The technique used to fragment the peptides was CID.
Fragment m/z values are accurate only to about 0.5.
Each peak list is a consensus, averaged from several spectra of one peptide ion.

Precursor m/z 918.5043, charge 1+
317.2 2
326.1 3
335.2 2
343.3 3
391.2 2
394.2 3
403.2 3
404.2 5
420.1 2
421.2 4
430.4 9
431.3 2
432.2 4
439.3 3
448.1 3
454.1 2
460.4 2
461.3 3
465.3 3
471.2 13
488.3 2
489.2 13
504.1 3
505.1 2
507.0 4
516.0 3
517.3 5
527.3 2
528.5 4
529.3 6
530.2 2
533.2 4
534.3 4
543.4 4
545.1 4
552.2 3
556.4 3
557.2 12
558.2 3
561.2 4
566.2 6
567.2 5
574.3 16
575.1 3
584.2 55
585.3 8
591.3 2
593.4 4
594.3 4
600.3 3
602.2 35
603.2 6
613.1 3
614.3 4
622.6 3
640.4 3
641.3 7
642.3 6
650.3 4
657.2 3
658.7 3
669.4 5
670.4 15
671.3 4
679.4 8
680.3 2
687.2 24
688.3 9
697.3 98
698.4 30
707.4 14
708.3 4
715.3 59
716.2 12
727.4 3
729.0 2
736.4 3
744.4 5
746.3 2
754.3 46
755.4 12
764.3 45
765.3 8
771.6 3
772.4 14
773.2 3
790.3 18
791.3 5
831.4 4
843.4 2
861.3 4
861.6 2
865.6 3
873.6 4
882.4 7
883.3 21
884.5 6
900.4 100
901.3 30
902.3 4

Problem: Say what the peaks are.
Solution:
- y4, 430.4
- y7 +GGY, 707.4
- y8 +G, 764.3
- b6, 489.2
- b7 +L, 602.2
- b8 +L, 715.3
- b9 +G, 772.4
- b6-H2O, 471.2
- b7-H2O, 584.2
- b8-H2O, 697.3
- b9-H2O, 754.3
- a7, 574.3
- precursor-H2O, 900.4
- y4 isotope, 431.3
- b7-H2O isotope, 585.3
- b7 isotope, 603.2
- b8-H2O isotope, 698.4
- y7 isotope, 708.3
- b8 isotope, 716.2
- b9-H2O isotope, 755.4
- y8 isotope, 765.3

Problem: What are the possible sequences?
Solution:
  GPGGGYLLGK (confidence 99%)

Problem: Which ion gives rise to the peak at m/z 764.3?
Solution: m/z 764.3 represents y8, namely the last 8 residues (GGGYLLGK), charge 1+.

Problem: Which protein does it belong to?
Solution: HTH-type transcriptional regulator IscR (iscR, P0AGK8), residues 60 to 69.